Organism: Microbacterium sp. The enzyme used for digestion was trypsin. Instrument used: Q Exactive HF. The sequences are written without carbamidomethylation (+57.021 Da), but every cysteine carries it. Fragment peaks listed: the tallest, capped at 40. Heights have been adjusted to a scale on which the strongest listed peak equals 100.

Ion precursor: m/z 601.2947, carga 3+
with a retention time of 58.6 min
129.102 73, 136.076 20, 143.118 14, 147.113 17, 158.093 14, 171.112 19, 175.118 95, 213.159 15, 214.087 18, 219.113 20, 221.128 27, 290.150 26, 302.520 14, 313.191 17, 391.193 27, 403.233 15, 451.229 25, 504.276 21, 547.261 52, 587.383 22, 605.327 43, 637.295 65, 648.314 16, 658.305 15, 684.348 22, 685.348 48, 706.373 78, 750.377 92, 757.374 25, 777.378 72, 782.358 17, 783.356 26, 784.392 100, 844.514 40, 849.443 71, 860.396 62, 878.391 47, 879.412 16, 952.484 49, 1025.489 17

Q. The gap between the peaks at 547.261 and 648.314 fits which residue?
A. Observed difference: 101.053. Matching residue: threonine (T). Residue mass: 101.048.

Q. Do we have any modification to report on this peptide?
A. Negative.

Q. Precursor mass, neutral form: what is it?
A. 1800.862 Da. Working: subtract the proton mass 1.00728 from the m/z, then multiply by 3.

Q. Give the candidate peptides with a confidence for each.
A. RAGFDTETFATTLSER
Conf.: confident

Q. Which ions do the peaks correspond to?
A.
| m/z | ion |
|---|---|
| 175.12 | y1 |
| 391.19 | y3 |
| 504.28 | y4 |
| 605.33 | y5 |
| 706.37 | y6 |
| 547.26 | b5 |
| 648.31 | b6 |
| 878.39 | b8 |
| 158.09 | y1-NH3 |
| 860.40 | b8-H2O |

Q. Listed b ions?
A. b5, b6 and b8.

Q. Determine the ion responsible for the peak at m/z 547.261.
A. Identity of m/z 547.261: b5 - the first 5 residues (RAGFD), charge 1+.

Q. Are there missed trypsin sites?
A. Missed cleavages: 1; C-terminal to R1.

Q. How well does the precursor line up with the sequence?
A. The theoretical m/z is 601.2954, which gives an error of -1.1 ppm.